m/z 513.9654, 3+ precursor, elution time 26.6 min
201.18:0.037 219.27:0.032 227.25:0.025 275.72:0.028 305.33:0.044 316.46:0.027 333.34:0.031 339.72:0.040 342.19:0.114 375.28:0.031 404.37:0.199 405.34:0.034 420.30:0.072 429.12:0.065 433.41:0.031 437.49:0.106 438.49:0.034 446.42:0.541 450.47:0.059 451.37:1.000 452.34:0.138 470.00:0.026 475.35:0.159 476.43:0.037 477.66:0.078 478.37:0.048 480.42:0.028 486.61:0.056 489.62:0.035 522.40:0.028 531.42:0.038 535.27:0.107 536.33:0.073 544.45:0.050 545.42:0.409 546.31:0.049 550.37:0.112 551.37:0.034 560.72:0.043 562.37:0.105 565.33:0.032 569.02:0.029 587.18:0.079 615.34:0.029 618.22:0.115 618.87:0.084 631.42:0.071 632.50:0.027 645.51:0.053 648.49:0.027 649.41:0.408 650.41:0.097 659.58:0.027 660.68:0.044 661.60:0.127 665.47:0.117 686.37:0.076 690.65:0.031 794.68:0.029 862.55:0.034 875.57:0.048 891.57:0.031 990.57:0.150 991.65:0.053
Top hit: [iTRAQ8plex]-VASSPEDVK[iTRAQ8plex], probability 0.99
Mods: an iTRAQ 8-plex tag on the N-terminus and an iTRAQ 8-plex tag on K9; Elemental formula: C53[13C]14H114N16[15N]2O22; Precursor error: -1.4 ppm; Explained intensity: 65%; Stretches of unproven order: P5-E6
Labelled peaks:
* 404.37 = b1
* 405.34 = b1 M+1
* 437.49 = y5-18(2+)
* 446.42 = y5(2+)
* 451.37 = y1
* 452.34 = y1 M+1
* 475.35 = b2
* 476.43 = b2 M+1
* 545.42 = b8(2+)
* 550.37 = y2
* 551.37 = y2 M+1
* 562.37 = b3
* 569.02 = y8(2+)
* 631.42 = b4-18
* 632.50 = b4-18 M+1
* 649.41 = b4
* 650.41 = b4 M+1
* 665.47 = y3
* 875.57 = b6
* 891.57 = y5
* 990.57 = b7
* 991.65 = b7 M+1

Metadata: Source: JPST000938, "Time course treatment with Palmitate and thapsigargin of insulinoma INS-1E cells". Source organism: Rattus rattus. The sample: material: INS-1E insulinoma cells; strain: INS-1E. Proteins were subjected to digestion with trypsin. Spectra from LTQ Orbitrap Velos, fragmentation method CID. The fragment scans are low resolution (about ±0.5 m/z).